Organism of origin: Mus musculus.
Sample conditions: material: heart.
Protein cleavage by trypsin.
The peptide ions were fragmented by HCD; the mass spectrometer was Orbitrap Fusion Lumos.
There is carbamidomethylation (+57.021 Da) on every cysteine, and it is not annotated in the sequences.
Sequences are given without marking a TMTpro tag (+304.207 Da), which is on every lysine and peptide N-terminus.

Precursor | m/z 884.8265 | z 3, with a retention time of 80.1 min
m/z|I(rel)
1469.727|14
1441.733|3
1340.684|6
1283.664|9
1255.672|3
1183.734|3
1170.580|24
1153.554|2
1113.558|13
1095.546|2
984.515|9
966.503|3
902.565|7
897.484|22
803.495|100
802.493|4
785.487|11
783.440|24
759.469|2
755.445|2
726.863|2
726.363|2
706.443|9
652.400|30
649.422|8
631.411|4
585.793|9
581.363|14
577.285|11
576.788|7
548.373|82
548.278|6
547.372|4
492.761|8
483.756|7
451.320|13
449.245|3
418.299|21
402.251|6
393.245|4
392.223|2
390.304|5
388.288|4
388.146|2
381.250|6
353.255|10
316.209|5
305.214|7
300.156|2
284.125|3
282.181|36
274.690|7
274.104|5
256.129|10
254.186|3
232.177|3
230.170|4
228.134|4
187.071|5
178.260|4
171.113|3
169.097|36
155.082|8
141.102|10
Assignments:
451.320 → y1 +K
548.373 → y2 +P
274.690 → y2^2
649.422 → y3 +T
706.443 → y4 +G
803.495 → y5 +P
402.251 → y5^2
902.565 → y6 +V
1183.734 → y9 +PAL
418.299 → b1 +I
581.363 → b2 +Y
652.400 → b3 +A
783.440 → b4 +M
897.484 → b5 +N
984.515 → b6 +S
1113.558 → b7 +E
1170.580 → b8 +G
1283.664 → b9 +L
1340.684 → b10 +G
1469.727 → b11 +E
631.411 → y3-18
316.209 → y3-18^2
785.487 → y5-18
393.245 → y5-18^2
966.503 → b6-18
1095.546 → b7-18
1153.554 → b8-17
390.304 → a1
755.445 → a4
1255.672 → a9
1441.733 → a11
141.102 → int(PA-28)
155.082 → int(PG)
169.097 → int(PA)
171.113 → int(GL)
187.071 → int(EG)
228.134 → int(GLG)
256.129 → int(PGT)
274.104 → int(SEG)
282.181 → int(PAL)
284.125 → int(GEP)
300.156 → int(EGL)
381.250 → int(PALV)
388.146 → int(NSEG)
305.214 → whole tag
Best hit: IYAMNSEGLGEPALVPGTPK (confidence 0.99)
PTMs: only the fixed ones
Mass error: +3.3 ppm
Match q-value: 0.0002
Source protein: Titin (Ttn, A2ASS6)
Position in protein: 23620-23639
Taxon: Mus musculus